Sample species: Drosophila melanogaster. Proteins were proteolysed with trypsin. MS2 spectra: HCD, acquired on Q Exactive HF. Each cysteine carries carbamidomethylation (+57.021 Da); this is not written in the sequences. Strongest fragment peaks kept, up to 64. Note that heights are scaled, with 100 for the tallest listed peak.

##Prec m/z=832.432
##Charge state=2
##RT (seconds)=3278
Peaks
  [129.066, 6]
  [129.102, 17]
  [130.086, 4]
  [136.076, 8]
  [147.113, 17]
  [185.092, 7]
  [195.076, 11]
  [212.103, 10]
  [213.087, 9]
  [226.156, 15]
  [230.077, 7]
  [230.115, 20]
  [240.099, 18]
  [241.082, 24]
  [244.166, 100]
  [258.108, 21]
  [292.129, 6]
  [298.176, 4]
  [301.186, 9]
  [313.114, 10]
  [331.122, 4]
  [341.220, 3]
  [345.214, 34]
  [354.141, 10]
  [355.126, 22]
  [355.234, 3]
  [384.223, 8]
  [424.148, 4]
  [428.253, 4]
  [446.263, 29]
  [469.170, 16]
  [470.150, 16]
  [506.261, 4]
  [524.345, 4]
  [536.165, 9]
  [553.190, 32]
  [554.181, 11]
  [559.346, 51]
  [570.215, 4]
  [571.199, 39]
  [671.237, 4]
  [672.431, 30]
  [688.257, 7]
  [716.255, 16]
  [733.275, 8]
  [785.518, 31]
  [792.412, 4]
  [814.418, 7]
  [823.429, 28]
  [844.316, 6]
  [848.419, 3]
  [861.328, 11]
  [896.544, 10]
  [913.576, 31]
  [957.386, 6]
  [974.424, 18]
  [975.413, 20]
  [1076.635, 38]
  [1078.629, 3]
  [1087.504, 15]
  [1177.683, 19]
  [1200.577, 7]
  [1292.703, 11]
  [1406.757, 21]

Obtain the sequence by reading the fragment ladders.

Since the precursor at m/z 832.432 has charge 2+, its neutral mass is 1662.849 Da.

y ions read from the C-terminal end; the starting point is water plus a proton (19.018):
y1 147.113: +128.095 = K
y2 244.166: +97.053 = P
y3 345.214: +101.048 = T
y4 446.263: +101.049 = T
y5 559.346: +113.083 = L/I
y6 672.431: +113.085 = L/I
y7 785.518: +113.087 = L/I
y8 913.576: +128.058 = Q
y9 1076.635: +163.059 = Y
y10 1177.683: +101.048 = T
y11 1292.703: +115.020 = D
y12 1406.757: +114.054 = N
Beyond the last y ion, up to the whole peptide (MH+): 257.10 = a gap that fits A + W, or C(+57.02) + P, or E + Q (order open)

From these steps alone: (257.10 Da)NDTYQLLLTTPK. L stands for leucine or isoleucine, which have the same mass.

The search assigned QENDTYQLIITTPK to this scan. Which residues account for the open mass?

QE accounts for the 257.10 gap (calc. 257.101).
Total: 1662.846 Da calculated, 1662.849 Da from the precursor.

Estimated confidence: firm, 99%
Peak annotations: 147.113 y1; 244.166 y2; 345.214 y3; 446.263 y4; 559.346 y5; 672.431 y6; 785.518 y7; 913.576 y8; 1076.635 y9; 1177.683 y10; 1292.703 y11; 1406.757 y12; 258.108 b2; 129.102 y1-H2O; 130.086 y1-NH3; 226.156 y2-H2O; 428.253 y4-H2O; 896.544 y8-NH3; 240.099 b2-H2O; 241.082 b2-NH3; 354.141 b3-H2O; 355.126 b3-NH3; 469.170 b4-H2O; 470.150 b4-NH3; 570.215 b5-H2O; 571.199 b5-NH3; 733.275 b6-H2O; 861.328 b7-H2O; 974.424 b8-H2O; 975.413 b8-NH3; 1087.504 b9-H2O; 1200.577 b10-H2O; 230.115 a2; 823.429 p-H2O++; 230.077 ND internal; 292.129 YQ internal; 355.234 QLI internal; 506.261 TYQL internal; 136.076 Imm-Y